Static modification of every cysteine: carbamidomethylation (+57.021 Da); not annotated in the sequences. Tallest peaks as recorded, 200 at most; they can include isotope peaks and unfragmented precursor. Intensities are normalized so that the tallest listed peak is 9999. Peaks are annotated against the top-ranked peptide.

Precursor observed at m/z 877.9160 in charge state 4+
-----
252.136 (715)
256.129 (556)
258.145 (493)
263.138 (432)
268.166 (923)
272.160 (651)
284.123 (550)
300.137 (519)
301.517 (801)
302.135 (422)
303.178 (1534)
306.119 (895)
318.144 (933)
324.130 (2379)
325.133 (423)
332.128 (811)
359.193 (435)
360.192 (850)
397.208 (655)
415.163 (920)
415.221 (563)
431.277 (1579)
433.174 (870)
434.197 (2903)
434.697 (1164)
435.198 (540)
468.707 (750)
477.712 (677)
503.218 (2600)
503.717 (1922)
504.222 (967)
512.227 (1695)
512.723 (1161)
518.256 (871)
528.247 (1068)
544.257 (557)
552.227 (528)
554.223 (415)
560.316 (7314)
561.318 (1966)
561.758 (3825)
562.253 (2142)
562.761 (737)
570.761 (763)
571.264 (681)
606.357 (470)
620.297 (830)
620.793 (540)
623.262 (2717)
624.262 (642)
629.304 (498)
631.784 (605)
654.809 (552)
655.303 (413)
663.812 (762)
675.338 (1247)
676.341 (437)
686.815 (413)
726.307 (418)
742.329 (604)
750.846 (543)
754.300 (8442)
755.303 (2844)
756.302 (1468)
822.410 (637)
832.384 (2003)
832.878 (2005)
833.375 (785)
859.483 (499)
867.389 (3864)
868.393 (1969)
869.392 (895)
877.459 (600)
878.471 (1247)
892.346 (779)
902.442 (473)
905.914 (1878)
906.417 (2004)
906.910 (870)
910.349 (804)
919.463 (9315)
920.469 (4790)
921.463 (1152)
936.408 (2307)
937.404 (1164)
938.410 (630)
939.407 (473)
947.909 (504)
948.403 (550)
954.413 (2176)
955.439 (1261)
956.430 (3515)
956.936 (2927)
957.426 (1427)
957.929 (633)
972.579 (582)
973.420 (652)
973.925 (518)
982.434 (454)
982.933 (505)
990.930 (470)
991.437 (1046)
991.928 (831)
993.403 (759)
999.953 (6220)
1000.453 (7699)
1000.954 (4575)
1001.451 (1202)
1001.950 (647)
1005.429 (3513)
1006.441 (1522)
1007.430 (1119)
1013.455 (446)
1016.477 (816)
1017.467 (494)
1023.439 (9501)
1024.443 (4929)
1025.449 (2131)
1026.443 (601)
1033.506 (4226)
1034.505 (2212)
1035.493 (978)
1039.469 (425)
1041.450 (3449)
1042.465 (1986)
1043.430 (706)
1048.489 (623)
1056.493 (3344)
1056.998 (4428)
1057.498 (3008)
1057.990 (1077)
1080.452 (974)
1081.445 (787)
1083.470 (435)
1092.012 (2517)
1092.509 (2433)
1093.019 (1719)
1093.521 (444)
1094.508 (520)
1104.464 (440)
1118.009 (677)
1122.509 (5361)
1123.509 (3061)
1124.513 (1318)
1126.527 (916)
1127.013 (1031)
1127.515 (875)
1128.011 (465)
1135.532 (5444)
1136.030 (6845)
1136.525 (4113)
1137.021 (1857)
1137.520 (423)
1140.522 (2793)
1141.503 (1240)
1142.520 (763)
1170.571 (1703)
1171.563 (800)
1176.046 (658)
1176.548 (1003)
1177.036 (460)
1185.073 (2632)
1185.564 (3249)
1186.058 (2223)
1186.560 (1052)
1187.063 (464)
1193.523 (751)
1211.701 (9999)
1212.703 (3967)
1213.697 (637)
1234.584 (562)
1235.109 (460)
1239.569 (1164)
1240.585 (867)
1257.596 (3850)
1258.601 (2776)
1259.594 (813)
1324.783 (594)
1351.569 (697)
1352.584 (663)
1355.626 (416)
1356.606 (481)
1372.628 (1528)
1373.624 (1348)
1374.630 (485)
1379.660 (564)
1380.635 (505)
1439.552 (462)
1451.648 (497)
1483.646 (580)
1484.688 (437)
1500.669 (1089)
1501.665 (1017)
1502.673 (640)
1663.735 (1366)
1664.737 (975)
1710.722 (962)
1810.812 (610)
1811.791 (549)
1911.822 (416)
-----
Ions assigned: 303.178 y2 +QR; 431.277 y3 +K; 560.316 y4 +E; 675.338 y5 +D; 822.410 y6 +F; 919.463 y7 +P; 1033.506 y8 +N; 1170.571 y9 +H; 1257.596 y10 +S; 629.304 y10++; 1372.628 y11 +D; 686.815 y11++; 1500.669 y12 +Q; 750.846 y12++; 1663.735 y13 +Y; 832.384 y13++; 1810.812 y14 +F; 905.914 y14++; 956.430 y15++ +T; 999.953 y16++ +S; 1056.493 y17++ +L; 1092.012 y18++ +A; 1135.532 y19++ +S; 1185.073 y20++ +V; 1234.584 y21++ +V; 324.130 b3 +DAH; 552.227 b5 +PM; 623.262 b6 +A; 754.300 b7 +M; 867.389 b8 +L; 434.197 b8++; 954.413 b9 +S; 477.712 b9++; 1041.450 b10 +S; 1140.522 b11 +V; 570.761 b11++; 1239.569 b12 +V; 620.297 b12++; 663.812 b13++ +S; 1126.527 b21++; 902.442 y7-NH3; 1016.477 y8-NH3; 1483.646 y12-NH3; 742.329 y12-NH3++; 947.909 y15-NH3++; 991.437 y16-NH3++; 1127.013 y19-NH3++; 1176.046 y20-H2O++; 306.119 b3-H2O; 936.408 b9-H2O; 468.707 b9-H2O++; 1023.439 b10-H2O; 512.227 b10-H2O++; 1122.509 b11-H2O; 561.758 b11-H2O++; 654.809 b13-H2O++; 1379.660 b14-H2O; 1118.009 b21-NH3++; 726.307 a7; 1013.455 a10; 258.145 int. EK; 272.160 int. SAL; 300.137 int. PMA; 359.193 int. SALS; 554.223 int. FYQD; 325.133 b3 isotope; 434.697 b8++ isotope; 435.198 b8++ 2nd isotope; 561.318 y4 isotope; 571.264 b11++ isotope; 620.793 b12++ isotope; 624.262 b6 isotope; 676.341 y5 isotope; 755.303 b7 isotope; 756.302 b7 2nd isotope; 868.393 b8 isotope; 869.392 b8 2nd isotope; 906.417 y14++ isotope; 920.469 y7 isotope; 937.404 b9-H2O isotope; 938.410 b9-H2O 2nd isotope; 939.407 b9-H2O 3rd isotope; 948.403 y15-NH3++ isotope; 956.936 y15++ isotope; 1000.453 y16++ isotope; 1000.954 y16++ 2nd isotope; 1001.451 y16++ 3rd isotope; 1024.443 b10-H2O isotope; 1025.449 b10-H2O 2nd isotope; 1034.505 y8 isotope; 1056.998 y17++ isotope; 1057.498 y17++ 2nd isotope; 1057.990 y17++ 3rd isotope; 1092.509 y18++ isotope; 1093.019 y18++ 2nd isotope; 1093.521 y18++ 3rd isotope; 1123.509 b11-H2O isotope; 1124.513 b11-H2O 2nd isotope; 1127.515 y19-NH3++ isotope; 1128.011 y19-NH3++ 2nd isotope; 1136.030 y19++ isotope; 1136.525 y19++ 2nd isotope; 1137.021 y19++ 3rd isotope; 1176.548 y20-H2O++ isotope; 1258.601 y10 isotope; 1259.594 y10 2nd isotope; 1373.624 y11 isotope; 1374.630 y11 2nd isotope; 1501.665 y12 isotope; 1502.673 y12 2nd isotope; 1664.737 y13 isotope
Putative IDs:
1) DAHPMAMLSSVVSALSTFYQDSHNPFDEKQR	confident, 99%
Mods: none | Molecular formula: C152H230N42O50S2 | Monoisotopic mass: 3507.6187 Da | Mass error: +4.6 ppm | Share of listed intensity explained: 71% | Backbone bonds with an ion: 26 of 30 | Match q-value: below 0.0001 | Protein: Citrate synthase (OGH68_12335, A0ABY6I8L1) | Organism: Streptomyces peucetius | Measured neutral mass: 3507.635 Da

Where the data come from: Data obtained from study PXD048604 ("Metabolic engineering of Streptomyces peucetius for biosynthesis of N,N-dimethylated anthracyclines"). Biological source: Streptomyces peucetius subsp. caesius. Biomass lysed in SDS buffer, chloroform-methanol precipitation, RapiGest, DTT/iodoacetamide, trypsin digestion, StageTip C18 desalting; nanoLC (HSS T3 C18) on Q Exactive HF, positive DDA, MaxQuant LFQ. Digestion protease: trypsin. Precursors were fragmented using HCD; instrument: Q Exactive HF.